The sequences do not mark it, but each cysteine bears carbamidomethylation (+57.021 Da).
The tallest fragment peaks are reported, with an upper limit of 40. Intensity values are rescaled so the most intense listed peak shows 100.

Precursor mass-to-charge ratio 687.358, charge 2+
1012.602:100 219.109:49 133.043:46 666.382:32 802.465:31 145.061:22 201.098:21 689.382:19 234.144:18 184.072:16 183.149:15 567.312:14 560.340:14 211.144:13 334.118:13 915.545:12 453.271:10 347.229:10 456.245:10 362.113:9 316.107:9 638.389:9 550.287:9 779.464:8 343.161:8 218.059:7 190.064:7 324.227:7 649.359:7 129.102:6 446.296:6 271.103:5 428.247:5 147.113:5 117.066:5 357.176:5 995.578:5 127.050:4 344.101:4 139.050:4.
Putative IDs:
  GSGCPLLENVISK, probability 99%
PTMs: only the fixed ones
Calculated mass: 1372.7021 Da
Explained intensity: 79%
Cleavages seen: 10 of 12
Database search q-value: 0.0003
Species: Homo sapiens
Measured neutral mass: 1372.701 Da
Order not shown by the fragments: G1-S2, G3-C4
Fragment annotation:
117.066 a2
127.050 b2-H2O
129.102 y1-H2O
133.043 imm C(cam)
145.061 b2
147.113 y1
183.149 int(PL-CO)
184.072 b3-H2O
190.064 int(GC-CO)
211.144 int(PL)
218.059 int(GC)
234.144 y2
324.227 int(PLL)
334.118 a4
343.161 int(ENV)
344.101 b4-H2O
347.229 y3
357.176 int(LEN)
362.113 b4
446.296 y4
453.271 int(PLLE)
456.245 int(LENV)
560.340 y5
567.312 int(PLLEN)
666.382 int(PLLENV)
689.382 y6
802.465 y7
915.545 y8
995.578 y9-NH3
1012.602 y9

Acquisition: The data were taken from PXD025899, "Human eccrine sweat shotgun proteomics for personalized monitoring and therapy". Taxonomy: Homo sapiens. Sample conditions: material: eccrine sweat; clinical group: healthy. The protein sample was treated with trypsin for digestion. The measurements were made on Q Exactive Plus. The peak lists were processed by MaxQuant, which moves fragments of known charge to their 1+ m/z.